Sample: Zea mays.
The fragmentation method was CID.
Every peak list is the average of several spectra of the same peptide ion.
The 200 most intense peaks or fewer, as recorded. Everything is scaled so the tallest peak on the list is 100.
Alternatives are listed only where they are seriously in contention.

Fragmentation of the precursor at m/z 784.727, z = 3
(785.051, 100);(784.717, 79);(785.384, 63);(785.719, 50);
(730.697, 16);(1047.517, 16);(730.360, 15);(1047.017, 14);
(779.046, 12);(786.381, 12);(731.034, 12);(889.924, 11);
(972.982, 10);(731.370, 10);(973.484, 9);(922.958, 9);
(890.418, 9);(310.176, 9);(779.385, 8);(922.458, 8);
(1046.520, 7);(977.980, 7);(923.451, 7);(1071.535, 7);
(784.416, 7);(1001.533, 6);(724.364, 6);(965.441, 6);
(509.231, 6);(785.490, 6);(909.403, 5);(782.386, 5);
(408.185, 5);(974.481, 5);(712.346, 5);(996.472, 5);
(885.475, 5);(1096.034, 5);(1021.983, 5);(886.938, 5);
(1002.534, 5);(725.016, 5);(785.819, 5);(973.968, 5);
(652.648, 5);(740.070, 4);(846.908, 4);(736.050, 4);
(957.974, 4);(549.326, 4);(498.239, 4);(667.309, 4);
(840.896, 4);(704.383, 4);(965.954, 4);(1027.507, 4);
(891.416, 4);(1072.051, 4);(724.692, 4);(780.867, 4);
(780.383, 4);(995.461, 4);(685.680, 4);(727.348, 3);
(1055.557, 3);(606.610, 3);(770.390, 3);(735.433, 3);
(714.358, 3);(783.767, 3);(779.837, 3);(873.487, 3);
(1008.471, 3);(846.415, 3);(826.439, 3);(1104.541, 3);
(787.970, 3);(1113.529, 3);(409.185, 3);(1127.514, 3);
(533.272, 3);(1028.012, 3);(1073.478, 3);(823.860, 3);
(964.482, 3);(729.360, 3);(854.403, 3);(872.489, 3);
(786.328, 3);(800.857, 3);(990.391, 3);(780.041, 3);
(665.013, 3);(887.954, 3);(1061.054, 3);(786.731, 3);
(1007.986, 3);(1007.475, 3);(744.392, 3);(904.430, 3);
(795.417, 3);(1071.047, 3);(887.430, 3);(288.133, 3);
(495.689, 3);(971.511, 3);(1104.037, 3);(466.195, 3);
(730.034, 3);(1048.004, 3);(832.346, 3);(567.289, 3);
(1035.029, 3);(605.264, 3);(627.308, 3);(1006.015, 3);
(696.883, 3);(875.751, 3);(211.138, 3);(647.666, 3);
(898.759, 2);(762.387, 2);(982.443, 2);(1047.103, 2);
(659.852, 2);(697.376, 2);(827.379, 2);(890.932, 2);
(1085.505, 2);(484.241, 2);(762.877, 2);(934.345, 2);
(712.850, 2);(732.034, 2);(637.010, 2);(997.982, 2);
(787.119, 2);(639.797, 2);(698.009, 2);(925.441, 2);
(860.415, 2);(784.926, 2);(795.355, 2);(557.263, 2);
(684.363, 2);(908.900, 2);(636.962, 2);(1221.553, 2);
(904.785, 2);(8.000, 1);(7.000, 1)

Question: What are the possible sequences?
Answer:
1) YPFTASQWQELEHQALIYK, probability 99%

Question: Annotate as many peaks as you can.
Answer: 785.05 parent³⁺+i, 784.72 parent³⁺, 785.38 parent³⁺+2i, 785.72 parent³⁺+3i, 730.70 y18³⁺+i, 1047.52 y17²⁺+2i, 730.36 y18³⁺, 1047.02 y17²⁺+i, 779.05 parent-NH3³⁺, 731.03 y18³⁺+2i, 972.98 y16²⁺, 731.37 y18³⁺+3i, 973.48 y16²⁺+i, 922.96 y15²⁺+i, 310.18 y2, 779.39 parent-NH3³⁺+i, 922.46 y15²⁺, 1046.52 y17²⁺, 923.45 y15²⁺+2i, 1001.53 y8, 965.44 b16²⁺, 509.23 b4, 408.19 b3, 1021.98 b17²⁺, 886.94 y14²⁺, 1002.53 y8+i, 667.31 b6, 965.95 b16²⁺+i, 770.39 y12-H2O²⁺, 735.43 y6, 409.19 b3+i, 964.48 y16-NH3²⁺, 872.49 y7, 800.86 b13-NH3²⁺, 887.43 y14²⁺+i, 466.20 int. EHQA, 1048.00 y17²⁺+3i, 698.01 y17³⁺, 795.36 b7, 557.26 int. WQEL, 908.90 b15²⁺